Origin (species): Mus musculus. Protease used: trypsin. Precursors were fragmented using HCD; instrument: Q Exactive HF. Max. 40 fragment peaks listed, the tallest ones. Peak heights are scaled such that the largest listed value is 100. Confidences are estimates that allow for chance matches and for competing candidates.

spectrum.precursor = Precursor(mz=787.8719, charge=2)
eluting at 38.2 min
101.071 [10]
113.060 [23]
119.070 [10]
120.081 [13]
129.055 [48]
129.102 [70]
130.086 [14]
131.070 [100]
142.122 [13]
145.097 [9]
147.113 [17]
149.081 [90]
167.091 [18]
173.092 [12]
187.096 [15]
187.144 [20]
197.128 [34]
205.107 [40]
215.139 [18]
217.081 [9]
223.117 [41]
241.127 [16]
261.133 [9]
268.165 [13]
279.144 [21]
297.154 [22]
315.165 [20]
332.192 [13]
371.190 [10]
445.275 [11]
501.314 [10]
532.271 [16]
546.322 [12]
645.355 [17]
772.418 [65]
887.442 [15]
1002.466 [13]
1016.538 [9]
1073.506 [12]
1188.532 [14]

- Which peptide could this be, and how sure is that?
  ITATDADDPETLNAK (90%)

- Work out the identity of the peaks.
  129.102	y(1)-H2O
130.086	y(1)-NH3
147.113	y(1)
187.144	a(2)
197.128	b(2)-H2O
215.139	b(2)
268.165	b(3)-H2O
315.165	y(3)-NH3
332.192	y(3)
445.275	y(4)
546.322	y(5)
772.418	y(7)
887.442	y(8)
1002.466	y(9)
1073.506	y(10)
1188.532	y(11)

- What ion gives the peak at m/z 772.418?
  The peak at m/z 772.418 belongs to y(7), i.e. the last 7 residues (PETLNAK), charge 1+.

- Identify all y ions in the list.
  y1, y3, y4, y5, y7, y8, y9, y10 and y11.